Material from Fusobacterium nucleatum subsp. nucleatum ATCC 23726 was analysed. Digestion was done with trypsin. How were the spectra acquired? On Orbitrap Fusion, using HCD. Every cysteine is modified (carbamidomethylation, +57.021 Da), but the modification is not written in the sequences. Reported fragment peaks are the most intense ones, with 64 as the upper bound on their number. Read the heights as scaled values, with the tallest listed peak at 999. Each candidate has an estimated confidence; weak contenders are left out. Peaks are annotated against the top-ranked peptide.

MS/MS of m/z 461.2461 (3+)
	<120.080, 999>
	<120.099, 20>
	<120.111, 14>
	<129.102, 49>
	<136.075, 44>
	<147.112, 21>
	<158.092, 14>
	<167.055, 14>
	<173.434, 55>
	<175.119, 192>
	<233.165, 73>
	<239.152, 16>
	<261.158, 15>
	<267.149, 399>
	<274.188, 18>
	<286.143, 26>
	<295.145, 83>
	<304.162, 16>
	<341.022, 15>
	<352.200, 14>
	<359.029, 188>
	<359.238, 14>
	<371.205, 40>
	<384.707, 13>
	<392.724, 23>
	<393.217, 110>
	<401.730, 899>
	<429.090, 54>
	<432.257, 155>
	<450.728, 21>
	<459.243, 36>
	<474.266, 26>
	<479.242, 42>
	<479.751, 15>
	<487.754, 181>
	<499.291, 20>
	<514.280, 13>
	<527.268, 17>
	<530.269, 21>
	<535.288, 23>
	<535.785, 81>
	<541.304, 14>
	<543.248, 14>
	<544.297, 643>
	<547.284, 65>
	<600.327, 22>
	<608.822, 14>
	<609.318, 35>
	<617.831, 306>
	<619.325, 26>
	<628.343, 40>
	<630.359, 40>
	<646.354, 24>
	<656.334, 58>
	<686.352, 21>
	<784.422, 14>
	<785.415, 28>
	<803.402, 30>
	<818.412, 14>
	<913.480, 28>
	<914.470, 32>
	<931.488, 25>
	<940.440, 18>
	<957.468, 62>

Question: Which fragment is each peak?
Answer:
120.080 → F immonium
158.092 → y1-NH3
175.119 → y1
233.165 → int(FI-CO)
261.158 → int(FI)
267.149 → a2
295.145 → b2
304.162 → y2
352.200 → y5^2
371.205 → int(DVR)
392.724 → y6-H2O^2
393.217 → y6-NH3^2
401.730 → y6^2
432.257 → y3
450.728 → y7-NH3^2
459.243 → y7^2
479.242 → y8-NH3^2
487.754 → y8^2
535.288 → y9-H2O^2
535.785 → y9-NH3^2
544.297 → y9^2
547.284 → y4
608.822 → y10-H2O^2
609.318 → y10-NH3^2
617.831 → y10^2
686.352 → y5-NH3
818.412 → b7-NH3
957.468 → y8-NH3

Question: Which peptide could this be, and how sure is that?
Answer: FFIGDVRDKER
How sure: 0.99